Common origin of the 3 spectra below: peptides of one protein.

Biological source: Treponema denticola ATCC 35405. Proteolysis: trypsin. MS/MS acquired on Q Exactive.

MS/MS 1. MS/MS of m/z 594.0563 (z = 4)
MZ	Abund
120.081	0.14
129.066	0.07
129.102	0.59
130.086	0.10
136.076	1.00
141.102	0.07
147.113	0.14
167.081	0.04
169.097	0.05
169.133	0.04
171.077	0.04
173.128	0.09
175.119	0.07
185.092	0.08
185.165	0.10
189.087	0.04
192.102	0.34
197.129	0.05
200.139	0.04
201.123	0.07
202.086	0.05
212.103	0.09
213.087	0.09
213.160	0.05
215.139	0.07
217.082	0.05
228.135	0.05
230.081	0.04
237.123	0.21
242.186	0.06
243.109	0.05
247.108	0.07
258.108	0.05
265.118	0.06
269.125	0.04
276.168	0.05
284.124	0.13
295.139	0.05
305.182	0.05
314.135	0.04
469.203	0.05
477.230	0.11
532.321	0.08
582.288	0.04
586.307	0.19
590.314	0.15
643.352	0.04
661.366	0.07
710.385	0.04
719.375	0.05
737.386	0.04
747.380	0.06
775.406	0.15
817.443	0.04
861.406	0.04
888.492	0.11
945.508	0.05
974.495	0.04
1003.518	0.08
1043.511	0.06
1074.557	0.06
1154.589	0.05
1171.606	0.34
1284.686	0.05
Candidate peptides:
* YTDPNGAELKIPADLNETQRK | very high
Ions assigned:
ion	m/z
y1	147.113
y4	532.321
y5	661.366
y6	775.406
y7	888.492
y8	1003.518
y9	1074.557
y10	1171.606
y10^2	586.307
y11	1284.686
y20^3	737.386
b2	265.118
y1-H2O	129.102
y1-NH3	130.086
y5-H2O	643.352
y10-NH3	1154.589
b2-H2O	247.108
a2	237.123
internal-GA	129.066
internal-PA-CO	141.102
internal-PA	169.097
internal-DP-CO	185.092
internal-TD-CO	189.087
internal-LN-CO	200.139
internal-PN	212.103
internal-DP	213.087
internal-TD	217.082
internal-LN	228.135
internal-LK	242.186
internal-NGA	243.109
internal-GAE	258.108
internal-PNG	269.125
internal-PAD	284.124
internal-TDP	314.135
internal-PNGAE	469.203
internal-PNGAEL	582.288
immonium Y	136.076

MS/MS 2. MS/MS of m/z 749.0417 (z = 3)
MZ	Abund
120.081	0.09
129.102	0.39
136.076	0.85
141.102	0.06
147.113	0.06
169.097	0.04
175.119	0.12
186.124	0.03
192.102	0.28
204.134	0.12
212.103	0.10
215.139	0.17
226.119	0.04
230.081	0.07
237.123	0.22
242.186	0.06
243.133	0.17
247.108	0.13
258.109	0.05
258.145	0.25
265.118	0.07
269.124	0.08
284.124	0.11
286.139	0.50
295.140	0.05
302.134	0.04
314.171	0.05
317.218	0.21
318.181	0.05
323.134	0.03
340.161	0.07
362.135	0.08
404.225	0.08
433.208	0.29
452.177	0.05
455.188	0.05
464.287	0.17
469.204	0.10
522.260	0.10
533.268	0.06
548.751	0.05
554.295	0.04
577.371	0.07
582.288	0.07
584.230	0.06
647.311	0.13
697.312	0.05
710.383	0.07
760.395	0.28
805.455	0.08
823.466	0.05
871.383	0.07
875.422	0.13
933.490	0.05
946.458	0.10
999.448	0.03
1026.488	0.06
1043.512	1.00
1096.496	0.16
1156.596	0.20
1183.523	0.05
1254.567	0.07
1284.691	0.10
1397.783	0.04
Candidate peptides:
* YTDPNGAELKIPADLNETQR | very high
Ions assigned:
ion	m/z
y1	175.119
y3	404.225
y4	533.268
y5	647.311
y6	760.395
y7	875.422
y8	946.458
y9	1043.512
y9^2	522.260
y10	1156.596
y11	1284.691
y12	1397.783
y17^2	933.490
b2	265.118
y9-NH3	1026.488
b2-H2O	247.108
b3-H2O	362.135
a2	237.123
internal-PA-CO	141.102
internal-PA	169.097
internal-PN	212.103
internal-EL-CO	215.139
internal-LK	242.186
internal-EL	243.133
internal-GAE	258.109
internal-PNG	269.124
internal-PAD	284.124
internal-AEL	314.171
internal-PNGA	340.161
internal-PNGAE	469.204
internal-PNGAEL	582.288
immonium Y	136.076

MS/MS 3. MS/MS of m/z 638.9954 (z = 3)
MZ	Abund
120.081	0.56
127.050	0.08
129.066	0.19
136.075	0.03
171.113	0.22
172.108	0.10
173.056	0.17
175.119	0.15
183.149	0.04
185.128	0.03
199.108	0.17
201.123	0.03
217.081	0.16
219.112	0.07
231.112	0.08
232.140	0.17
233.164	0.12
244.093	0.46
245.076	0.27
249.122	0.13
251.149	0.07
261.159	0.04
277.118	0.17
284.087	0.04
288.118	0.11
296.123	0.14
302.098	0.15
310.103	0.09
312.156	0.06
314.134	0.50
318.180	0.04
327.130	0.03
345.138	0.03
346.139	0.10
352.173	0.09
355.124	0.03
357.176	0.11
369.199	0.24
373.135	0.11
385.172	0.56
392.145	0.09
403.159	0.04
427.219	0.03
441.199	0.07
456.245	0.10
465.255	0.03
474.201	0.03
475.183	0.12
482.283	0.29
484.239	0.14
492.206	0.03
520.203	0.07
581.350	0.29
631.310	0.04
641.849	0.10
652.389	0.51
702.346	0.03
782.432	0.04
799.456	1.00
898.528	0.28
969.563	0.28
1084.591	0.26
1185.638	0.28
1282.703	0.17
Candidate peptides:
* AGDEFLPTDAVFAVLHGR | very high
Ions assigned:
ion	m/z
y1	175.119
y2	232.140
y3	369.199
y4	482.283
y5	581.350
y6	652.389
y7	799.456
y8	898.528
y9	969.563
y10	1084.591
y11	1185.638
y12^2	641.849
b2	129.066
b3	244.093
b4	373.135
b5	520.203
y3-NH3	352.173
y4-NH3	465.255
y7-NH3	782.432
b4-H2O	355.124
a4	345.138
a5	492.206
internal-AV	171.113
internal-GD	173.056
internal-PT	199.108
internal-TD	217.081
internal-FA	219.112
internal-FL-CO	233.164
internal-DE	245.076
internal-EF-CO	249.122
internal-LH	251.149
internal-FL	261.159
internal-EF	277.118
internal-GDE-H2O	284.087
internal-TDA	288.118
internal-PTD-H2O	296.123
internal-GDE	302.098
internal-PTD	314.134
internal-AVF	318.180
internal-PTDA	385.172
internal-DEF	392.145
internal-LPTD	427.219
internal-PTDAV	484.239
internal-PTDAVF	631.310
immonium F	120.081

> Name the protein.
D-alanine--D-alanine ligase (ddl, Q73JN2).

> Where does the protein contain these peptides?
AGDEFLPTDAVFAVLHGR (88-105), YTDPNGAELKIPADLNETQR (261-280), YTDPNGAELKIPADLNETQRK (261-281).

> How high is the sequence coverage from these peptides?
Out of 368 residues, 39; that is 11%.